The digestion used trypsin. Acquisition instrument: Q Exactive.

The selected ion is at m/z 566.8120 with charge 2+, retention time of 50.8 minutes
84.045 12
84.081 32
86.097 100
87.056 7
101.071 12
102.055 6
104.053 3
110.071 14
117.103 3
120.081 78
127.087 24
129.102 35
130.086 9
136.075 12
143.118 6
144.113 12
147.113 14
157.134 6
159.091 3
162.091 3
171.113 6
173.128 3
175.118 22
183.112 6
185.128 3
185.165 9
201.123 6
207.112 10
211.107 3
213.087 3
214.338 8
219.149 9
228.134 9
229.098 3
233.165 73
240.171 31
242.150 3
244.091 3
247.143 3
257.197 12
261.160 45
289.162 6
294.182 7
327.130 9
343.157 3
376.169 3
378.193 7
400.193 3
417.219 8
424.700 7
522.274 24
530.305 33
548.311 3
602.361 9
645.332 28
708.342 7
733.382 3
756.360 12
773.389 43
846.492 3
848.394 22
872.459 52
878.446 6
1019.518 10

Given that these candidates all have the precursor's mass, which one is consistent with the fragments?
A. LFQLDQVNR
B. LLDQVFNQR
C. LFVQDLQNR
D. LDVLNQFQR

C

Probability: 0.99
Identified fragments: 84.045 = immonium Q-NH3 | 86.097 = immonium L/I | 87.056 = immonium N | 101.071 = immonium Q | 120.081 = immonium F | 175.118 = y1 | 219.149 = FV-CO internal | 228.134 = VQ internal | 233.165 = a2 | 242.150 = LQ internal | 244.091 = QD internal | 247.143 = FV internal | 261.160 = b2 | 289.162 = y2 | 378.193 = y6-H2O++ | 400.193 = y3-NH3 | 417.219 = y3 | 530.305 = y4 | 645.332 = y5 | 756.360 = y6-NH3 | 773.389 = y6 | 872.459 = y7 | 1019.518 = y8